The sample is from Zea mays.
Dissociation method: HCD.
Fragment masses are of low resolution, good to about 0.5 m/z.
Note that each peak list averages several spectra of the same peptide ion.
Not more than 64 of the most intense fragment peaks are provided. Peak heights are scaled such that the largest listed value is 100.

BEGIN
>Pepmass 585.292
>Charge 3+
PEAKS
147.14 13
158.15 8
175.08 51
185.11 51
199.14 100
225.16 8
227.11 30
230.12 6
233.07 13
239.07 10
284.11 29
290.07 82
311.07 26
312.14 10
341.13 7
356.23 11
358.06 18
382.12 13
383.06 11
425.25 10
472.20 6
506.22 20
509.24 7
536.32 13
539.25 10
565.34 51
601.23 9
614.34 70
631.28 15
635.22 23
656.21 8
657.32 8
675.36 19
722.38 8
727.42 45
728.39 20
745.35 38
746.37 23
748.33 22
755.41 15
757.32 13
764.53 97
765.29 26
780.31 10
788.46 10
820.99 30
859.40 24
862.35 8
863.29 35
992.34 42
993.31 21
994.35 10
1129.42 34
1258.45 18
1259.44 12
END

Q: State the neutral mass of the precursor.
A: From (m/z − 1.00728) × 3 we get 1752.854 Da.

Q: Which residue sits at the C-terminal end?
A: Arginine, symbol R.

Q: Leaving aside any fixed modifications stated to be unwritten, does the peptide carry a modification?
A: No, none to report.

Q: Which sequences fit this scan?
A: LLGLVEHEDIETDDR
Confidence in the match: 99%

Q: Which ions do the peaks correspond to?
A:
y1: 175.08
y2: 290.07
y4: 506.22
y5: 635.22
y6: 748.33
y7: 863.29
y8: 992.34
y9: 1129.42
y9²⁺: 565.34
y10: 1258.45
y13²⁺: 764.53
y14²⁺: 820.99
b2: 227.11
b3: 284.11
b7²⁺: 382.12
b12²⁺: 675.36
y13-H2O²⁺: 755.41
a2: 199.14
y8 isotope: 993.31
y10 isotope: 1259.44

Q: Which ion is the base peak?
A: Peak at m/z 199.14, assigned a2: the first 2 residues (LL), charge 1+, minus CO.

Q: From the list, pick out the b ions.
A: b2, b3, b7 and b12.